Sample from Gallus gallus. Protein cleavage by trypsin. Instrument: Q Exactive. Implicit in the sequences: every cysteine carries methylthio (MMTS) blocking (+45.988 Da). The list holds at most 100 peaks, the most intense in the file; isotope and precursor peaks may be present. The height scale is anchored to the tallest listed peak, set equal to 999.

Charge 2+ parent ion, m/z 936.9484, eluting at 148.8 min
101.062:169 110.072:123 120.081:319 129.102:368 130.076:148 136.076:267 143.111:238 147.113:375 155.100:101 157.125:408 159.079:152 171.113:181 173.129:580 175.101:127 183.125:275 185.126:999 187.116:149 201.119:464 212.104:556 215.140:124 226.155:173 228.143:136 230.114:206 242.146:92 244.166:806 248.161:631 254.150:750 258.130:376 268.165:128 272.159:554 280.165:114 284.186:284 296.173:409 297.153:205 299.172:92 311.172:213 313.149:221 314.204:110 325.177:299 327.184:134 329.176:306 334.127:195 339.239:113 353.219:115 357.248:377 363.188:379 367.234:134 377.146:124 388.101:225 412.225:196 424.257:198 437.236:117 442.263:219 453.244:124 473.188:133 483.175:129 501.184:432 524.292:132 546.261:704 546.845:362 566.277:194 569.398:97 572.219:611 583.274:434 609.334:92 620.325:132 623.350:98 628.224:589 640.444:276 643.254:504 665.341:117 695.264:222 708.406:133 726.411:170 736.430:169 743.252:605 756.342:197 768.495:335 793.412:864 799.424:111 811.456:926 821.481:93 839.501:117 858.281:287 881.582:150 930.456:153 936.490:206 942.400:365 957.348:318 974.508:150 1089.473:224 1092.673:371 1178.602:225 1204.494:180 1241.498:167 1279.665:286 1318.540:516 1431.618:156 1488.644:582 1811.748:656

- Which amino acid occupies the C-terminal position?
  Residue: lysine (K).

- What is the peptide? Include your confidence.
  - IASIGINDFCPLGYN(deam)TK (confident, 99%)

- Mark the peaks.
  120.08 is F immonium, 129.10 is y1-H2O, 136.08 is Y immonium, 147.11 is y1, 185.13 is b2, 244.17 is a3, 248.16 is y2, 254.15 is b3-H2O, 268.17 is internal PLG, 272.16 is b3, 363.19 is y3, 367.23 is b4-H2O, 377.15 is internal NDF, 424.26 is b5-H2O, 442.26 is b5, 583.27 is y5, 793.41 is y7, 942.40 is y8, 1089.47 is y9, 1204.49 is y10, 1318.54 is y11, 1431.62 is y12, 1488.64 is y13

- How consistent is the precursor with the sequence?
  Calculated m/z: 936.9472; error: +1.3 ppm.

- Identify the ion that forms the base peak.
  The m/z 185.126 peak is b2, meaning the first 2 residues (IA), charge 1+.

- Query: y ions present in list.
  y1, y2, y3, y5, y7, y8, y9, y10, y11, y12 and y13.

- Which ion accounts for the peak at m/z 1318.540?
  The peak at m/z 1318.540 is assigned to y11, which represents the last 11 residues (NDFCPLGYNTK), charge 1+.